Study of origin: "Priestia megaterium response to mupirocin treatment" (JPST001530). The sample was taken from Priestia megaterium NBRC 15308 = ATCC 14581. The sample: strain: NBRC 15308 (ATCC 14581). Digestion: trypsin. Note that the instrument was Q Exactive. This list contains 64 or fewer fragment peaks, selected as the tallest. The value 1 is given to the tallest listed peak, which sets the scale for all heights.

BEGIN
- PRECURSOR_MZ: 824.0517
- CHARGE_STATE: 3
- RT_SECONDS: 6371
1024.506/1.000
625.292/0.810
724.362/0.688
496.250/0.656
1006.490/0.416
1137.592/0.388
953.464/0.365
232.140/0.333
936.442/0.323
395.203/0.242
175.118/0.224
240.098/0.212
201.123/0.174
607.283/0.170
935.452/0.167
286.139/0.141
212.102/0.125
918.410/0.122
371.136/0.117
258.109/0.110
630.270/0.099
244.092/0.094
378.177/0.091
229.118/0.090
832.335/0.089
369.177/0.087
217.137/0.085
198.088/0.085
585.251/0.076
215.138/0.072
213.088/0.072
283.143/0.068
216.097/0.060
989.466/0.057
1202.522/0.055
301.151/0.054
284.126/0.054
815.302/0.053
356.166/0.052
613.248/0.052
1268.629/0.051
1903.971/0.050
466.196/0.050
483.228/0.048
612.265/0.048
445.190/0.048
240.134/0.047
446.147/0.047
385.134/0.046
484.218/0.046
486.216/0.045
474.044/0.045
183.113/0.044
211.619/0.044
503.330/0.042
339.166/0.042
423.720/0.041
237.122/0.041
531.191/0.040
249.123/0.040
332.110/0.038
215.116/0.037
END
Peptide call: ADVTNESDIEQMIAQTVETYGR
Confidence in the match: very strong
Mods: none
Chemical formula: C102H164N28O41S
Calculated mass: 2469.1329 Da
Explained intensity: 83%
Bonds covered: 13 of 21
Organism: Priestia megaterium
Observed mass: 2469.133 Da
Order not shown by the fragments: A1-V3, T4-E6, S7-D8, I9-Q11, Q15-T16
Identified fragments: 175.118 y(1) | 183.113 internal VT-18 | 198.088 internal TN-18 | 201.123 internal VT | 215.116 y(2)-17 | 216.097 internal TN | 229.118 internal DI | 232.140 y(2) | 240.098 internal EQ-18 | 244.092 internal NE | 258.109 internal EQ | 286.139 b(3) | 301.151 internal AQT | 332.110 internal ESD | 369.177 b(4)-18 | 378.177 y(3)-17 | 395.203 y(3) | 445.190 internal ESDI | 446.147 internal NESD | 486.216 internal DIEQ | 496.250 y(4) | 607.283 y(5)-18 | 612.265 b(6)-18 | 613.248 b(6)-17 | 625.292 y(5) | 630.270 b(6) | 724.362 y(6) | 815.302 b(8)-17 | 832.335 b(8) | 935.452 y(8)-18 | 936.442 y(8)-17 | 953.464 y(8) | 1006.490 y(9)-18 | 1024.506 y(9) | 1137.592 y(10) | 1202.522 b(11) | 1268.629 y(11)